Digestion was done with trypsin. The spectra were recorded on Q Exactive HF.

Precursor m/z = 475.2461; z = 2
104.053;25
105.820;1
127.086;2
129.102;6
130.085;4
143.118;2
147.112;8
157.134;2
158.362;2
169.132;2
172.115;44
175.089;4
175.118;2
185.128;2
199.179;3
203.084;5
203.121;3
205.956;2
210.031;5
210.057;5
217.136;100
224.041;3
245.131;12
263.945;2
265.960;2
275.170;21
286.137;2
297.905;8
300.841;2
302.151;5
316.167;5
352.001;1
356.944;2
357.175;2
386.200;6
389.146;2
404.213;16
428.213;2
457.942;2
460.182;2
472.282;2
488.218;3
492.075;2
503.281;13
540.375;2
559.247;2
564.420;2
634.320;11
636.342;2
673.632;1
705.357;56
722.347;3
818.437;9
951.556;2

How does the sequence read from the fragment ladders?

Precursor at m/z 475.2461 and 2+, hence neutral mass 948.478 Da.

y series from the C-terminal end, starting value H2O + H+ (19.018):
y1 147.112: +128.094 = K
y? 275.170: +128.058 = possibly Q, or A + G
y? 404.213: +129.043 = E
y? 503.281: +99.068 = V
y? 634.320: +131.039 = M
y? 705.357: +71.037 = A
y? 818.437: +113.080 = L/I
From the final y ion to the whole peptide (MH+): 131.05 = M

Here is the b series, read from the N-terminus and starting from a proton (1.007):
b2 245.131: +244.124 = possibly F + P, or L/I + M
b3 316.167: +71.036 = A

The steps fix MLAMVE<gap 128.058>K, where a mass stands for residues that they leave open. L stands for leucine or isoleucine, which have the same mass.

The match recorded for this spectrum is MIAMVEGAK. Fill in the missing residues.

GA weighs 128.059, for the gap of 128.058.
Calculated mass 948.477 Da; observed 948.478 Da.

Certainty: secure
Assignments:
ion	m/z
a2	217.136
y7	705.357
immonium M	104.053
y3	275.170
y4	404.213
y5	503.281
b2	245.131
y6	634.320
y8	818.437
y1	147.112
y1-18	129.102
y4-18	386.200
internal AMV	302.151
internal AM	203.084
b3	316.167
internal AM-28	175.089
y1-17	130.085
internal VEG	286.137
internal VEGA	357.175
internal IA	185.128
internal IA-28	157.134